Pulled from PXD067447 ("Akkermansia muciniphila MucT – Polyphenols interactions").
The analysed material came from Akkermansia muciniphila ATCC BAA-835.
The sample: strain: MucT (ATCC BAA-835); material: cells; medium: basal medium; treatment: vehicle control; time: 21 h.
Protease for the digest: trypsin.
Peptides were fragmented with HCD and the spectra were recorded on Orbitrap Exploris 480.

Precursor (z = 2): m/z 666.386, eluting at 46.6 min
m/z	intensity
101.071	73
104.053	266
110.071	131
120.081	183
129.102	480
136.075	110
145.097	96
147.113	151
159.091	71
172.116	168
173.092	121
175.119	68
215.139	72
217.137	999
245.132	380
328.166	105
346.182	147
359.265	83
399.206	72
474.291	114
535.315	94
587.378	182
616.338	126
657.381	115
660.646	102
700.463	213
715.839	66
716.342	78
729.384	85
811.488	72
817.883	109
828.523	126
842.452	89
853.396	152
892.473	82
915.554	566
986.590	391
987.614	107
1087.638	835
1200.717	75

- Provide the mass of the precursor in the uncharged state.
  Using (m/z − 1.00728) × 2, the mass is 1330.757 Da.

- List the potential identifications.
  1. MLTASQILDLVK (99%)

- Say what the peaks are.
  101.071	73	imm. Q
104.053	266	imm. M
110.071	131	n/a
120.081	183	n/a
129.102	480	y_1-H2O
136.075	110	n/a
145.097	96	int TA-CO
147.113	151	y_1
159.091	71	n/a
172.116	168	n/a
173.092	121	int TA
175.119	68	n/a
215.139	72	int LT
217.137	999	a_2
245.132	380	b_2
328.166	105	b_3-H2O
346.182	147	b_3
359.265	83	y_3
399.206	72	b_4-H2O
474.291	114	y_4
535.315	94	y_10-H2O 2+
587.378	182	y_5
616.338	126	n/a
657.381	115	precursor-H2O 2+
660.646	102	n/a
700.463	213	y_6
715.839	66	n/a
716.342	78	n/a
729.384	85	n/a
811.488	72	y_7-NH3
817.883	109	n/a
828.523	126	y_7
842.452	89	n/a
853.396	152	n/a
892.473	82	n/a
915.554	566	y_8
986.590	391	y_9
987.614	107	n/a
1087.638	835	y_10
1200.717	75	y_11